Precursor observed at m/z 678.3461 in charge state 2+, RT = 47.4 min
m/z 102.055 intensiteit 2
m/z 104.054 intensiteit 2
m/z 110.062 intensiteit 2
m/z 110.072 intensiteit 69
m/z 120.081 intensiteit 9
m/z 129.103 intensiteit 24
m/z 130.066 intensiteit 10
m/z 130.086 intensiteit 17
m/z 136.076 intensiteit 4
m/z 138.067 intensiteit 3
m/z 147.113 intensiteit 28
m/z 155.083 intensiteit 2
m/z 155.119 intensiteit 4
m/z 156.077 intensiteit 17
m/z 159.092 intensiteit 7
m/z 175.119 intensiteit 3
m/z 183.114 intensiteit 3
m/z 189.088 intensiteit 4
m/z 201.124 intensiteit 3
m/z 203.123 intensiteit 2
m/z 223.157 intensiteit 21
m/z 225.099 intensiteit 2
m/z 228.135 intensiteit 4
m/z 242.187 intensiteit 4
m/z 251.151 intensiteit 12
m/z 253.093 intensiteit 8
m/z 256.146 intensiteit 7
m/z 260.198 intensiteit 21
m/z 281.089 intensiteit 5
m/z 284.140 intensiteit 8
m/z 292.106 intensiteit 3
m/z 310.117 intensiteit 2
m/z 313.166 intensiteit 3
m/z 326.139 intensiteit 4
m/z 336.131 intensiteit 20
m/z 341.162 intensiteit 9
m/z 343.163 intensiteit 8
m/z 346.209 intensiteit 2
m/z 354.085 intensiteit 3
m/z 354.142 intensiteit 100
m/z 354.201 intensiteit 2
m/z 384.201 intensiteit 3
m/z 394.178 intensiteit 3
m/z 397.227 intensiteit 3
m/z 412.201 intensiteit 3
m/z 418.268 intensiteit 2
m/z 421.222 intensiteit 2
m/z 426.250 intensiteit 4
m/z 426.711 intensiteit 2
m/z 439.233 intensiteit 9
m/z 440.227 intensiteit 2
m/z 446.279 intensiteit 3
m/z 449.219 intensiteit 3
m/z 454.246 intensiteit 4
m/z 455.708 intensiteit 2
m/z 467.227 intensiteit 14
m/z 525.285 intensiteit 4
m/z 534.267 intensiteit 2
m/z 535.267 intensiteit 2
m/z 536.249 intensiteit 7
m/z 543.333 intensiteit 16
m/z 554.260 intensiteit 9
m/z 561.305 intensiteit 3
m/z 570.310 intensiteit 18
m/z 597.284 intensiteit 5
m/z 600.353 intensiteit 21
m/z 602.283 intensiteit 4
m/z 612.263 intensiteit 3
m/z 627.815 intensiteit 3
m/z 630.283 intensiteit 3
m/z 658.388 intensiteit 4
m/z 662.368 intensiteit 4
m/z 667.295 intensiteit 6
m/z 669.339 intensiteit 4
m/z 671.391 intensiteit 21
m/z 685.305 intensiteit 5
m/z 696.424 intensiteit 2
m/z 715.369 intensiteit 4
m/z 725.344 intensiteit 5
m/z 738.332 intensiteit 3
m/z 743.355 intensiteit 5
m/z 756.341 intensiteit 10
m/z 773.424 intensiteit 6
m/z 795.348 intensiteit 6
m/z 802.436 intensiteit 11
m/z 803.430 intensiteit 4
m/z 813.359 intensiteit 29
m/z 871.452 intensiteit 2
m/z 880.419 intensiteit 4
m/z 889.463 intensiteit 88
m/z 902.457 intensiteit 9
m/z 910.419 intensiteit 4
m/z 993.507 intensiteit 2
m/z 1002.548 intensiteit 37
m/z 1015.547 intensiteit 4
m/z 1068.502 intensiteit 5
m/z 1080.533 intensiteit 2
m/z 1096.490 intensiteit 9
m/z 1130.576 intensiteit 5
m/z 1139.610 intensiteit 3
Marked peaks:
b3	354.142
y8	889.463
H immonium	110.072
y9	1002.548
b8	813.359
y1	147.113
y1-H2O	129.103
y5	600.353
y2	260.198
HI-CO internal	223.157
y6	671.391
b3-H2O	336.131
y10(2+)	570.310
y1-NH3	130.086
y4	543.333
b4	467.227
HI internal	251.151
y7	802.436
b7	756.341
b10	1096.490
b5	554.260
a4	439.233
GPW internal	341.162
DH internal	253.093
PW internal	284.140
W immonium	159.092
b5-H2O	536.249
PW-CO internal	256.146
b8-H2O	795.348
b6-H2O	667.295
a10	1068.502
b6	685.305
b9	910.419
GPWL internal	454.246
precursor-H2O(2+)	669.339
y2-H2O	242.187
a2	189.088
PWL internal	397.227
y10-H2O(2+)	561.305
IS-H2O internal	183.114
y10	1139.610
b4-H2O	449.219
AGPW internal	412.201
y3	446.279
IS internal	201.124
b7-H2O	738.332
GP internal	155.083
DH-CO internal	225.099
y8-H2O	871.452
M immonium	104.054
b9(2+)	455.708
First choice: TDHISMAGPWLK
Confidence in the match: 99%
Modified residues: none
Molecular formula: C61H94N16O17S
Theoretical neutral mass: 1354.6704 Da
Precursor mass error: +5.4 ppm
Matched intensity: 79%
Backbone bonds with an ion: 10 of 11
Protein: Aconitate hydratase, mitochondrial (ACO1, P19414)
Position in protein: 591-602
Organism: Saccharomyces cerevisiae
Neutral mass: 1354.678 Da

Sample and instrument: Sample: Saccharomyces cerevisiae. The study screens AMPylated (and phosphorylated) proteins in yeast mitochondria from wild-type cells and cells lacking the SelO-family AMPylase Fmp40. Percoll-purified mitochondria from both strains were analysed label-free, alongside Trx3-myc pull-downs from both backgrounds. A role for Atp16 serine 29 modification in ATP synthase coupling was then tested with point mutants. Experimental condition: material: mitochondria; genotype: wild type; method: Orbitrap Exploris 480, DDA positive mode. Digestion was done with trypsin. Which fragmentation method? HCD.